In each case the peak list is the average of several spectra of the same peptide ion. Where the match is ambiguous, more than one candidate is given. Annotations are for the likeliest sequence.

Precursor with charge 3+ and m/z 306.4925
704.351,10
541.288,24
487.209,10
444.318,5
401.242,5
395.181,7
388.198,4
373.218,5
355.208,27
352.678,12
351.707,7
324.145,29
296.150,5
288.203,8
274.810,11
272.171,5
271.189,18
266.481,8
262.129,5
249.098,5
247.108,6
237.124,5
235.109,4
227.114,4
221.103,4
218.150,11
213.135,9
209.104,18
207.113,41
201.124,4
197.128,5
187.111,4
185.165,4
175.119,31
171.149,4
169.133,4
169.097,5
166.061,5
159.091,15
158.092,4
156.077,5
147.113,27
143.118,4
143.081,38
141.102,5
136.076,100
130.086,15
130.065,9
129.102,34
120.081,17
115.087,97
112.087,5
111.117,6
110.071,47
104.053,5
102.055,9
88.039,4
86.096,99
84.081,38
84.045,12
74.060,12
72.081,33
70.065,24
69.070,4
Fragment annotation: 74.060 [y1++]; 84.081 [imm K-NH3]; 110.071 [imm H]; 115.087 [a2+]; 129.102 [y1-H2O+]; 130.086 [y1-NH3+]; 136.076 [imm Y]; 143.081 [b2+]; 147.113 [y1+]; 159.091 [imm W]; 201.124 [y2-NH3+]; 207.113 [internal-AY-CO]; 209.104 [internal-HA]; 218.150 [y2+]; 235.109 [internal-AY]; 296.150 [internal-WH-CO]; 324.145 [internal-WH]; 352.678 [y5++]; 355.208 [y3+]; 388.198 [y6++]; 395.181 [internal-WHA]; 487.209 [internal-YWH]; 541.288 [y4+]; 704.351 [y5+]
Candidate: AAAYWHAK (confident)
Formula: C44H60N12O10
Monoisotopic mass: 916.4555 Da
Explained intensity: 60%
Source protein: NADPH-dependent ferric-chelate reductase (yqjH, Q46871)
Protein's organism: Escherichia coli

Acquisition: The biological source of the sample is Escherichia coli. Note that fragmentation was by HCD.